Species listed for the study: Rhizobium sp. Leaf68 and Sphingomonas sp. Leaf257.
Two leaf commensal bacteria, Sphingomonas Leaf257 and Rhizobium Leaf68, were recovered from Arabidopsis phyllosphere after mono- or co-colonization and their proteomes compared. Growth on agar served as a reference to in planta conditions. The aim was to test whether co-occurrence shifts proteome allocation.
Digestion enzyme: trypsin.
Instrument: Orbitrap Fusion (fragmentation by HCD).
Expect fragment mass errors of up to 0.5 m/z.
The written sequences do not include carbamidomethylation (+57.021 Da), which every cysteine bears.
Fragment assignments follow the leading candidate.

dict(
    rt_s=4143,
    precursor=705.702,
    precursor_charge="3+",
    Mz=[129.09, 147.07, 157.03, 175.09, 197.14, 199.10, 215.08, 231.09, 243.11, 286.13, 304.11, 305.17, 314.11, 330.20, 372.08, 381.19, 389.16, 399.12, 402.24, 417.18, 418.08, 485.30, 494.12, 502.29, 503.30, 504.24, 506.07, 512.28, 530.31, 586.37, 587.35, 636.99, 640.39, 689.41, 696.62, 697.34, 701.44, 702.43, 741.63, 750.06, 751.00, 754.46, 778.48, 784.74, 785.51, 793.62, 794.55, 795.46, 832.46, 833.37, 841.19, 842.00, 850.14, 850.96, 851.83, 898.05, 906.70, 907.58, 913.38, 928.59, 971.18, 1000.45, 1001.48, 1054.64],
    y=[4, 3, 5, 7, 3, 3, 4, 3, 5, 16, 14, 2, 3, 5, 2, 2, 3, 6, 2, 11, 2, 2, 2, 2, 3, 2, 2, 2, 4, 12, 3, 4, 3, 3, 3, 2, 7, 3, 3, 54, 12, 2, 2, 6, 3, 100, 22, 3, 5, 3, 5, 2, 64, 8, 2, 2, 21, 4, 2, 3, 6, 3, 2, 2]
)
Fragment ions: 402.24 -> y3 | 586.37 -> y5 | 832.46 -> y7 | 636.99 -> y11(2+) | 750.06 -> y13(2+) | 793.62 -> y14(2+) | 850.14 -> y15(2+) | 906.70 -> y16(2+) | 304.11 -> b3 | 417.18 -> b4 | 286.13 -> b3-H2O | 512.28 -> b5-H2O | 147.07 -> a2 | 502.29 -> a5 | 418.08 -> b4 M+1 | 587.35 -> y5 M+1 | 833.37 -> y7 M+1
Match: SSELLSPERGQVMDAIQVR
ID confidence: 0.99
Modified residues: none
Chemical formula: C88H151N27O31S
Theoretical neutral mass: 2114.0790 Da
Backbone bonds with an ion: 8 of 18
Precursor neutral mass: 2114.084 Da
Residues whose order the peaks leave open: S1-E3, P7-E8, R9-V12, M13-D14, A15-I16, Q17-R19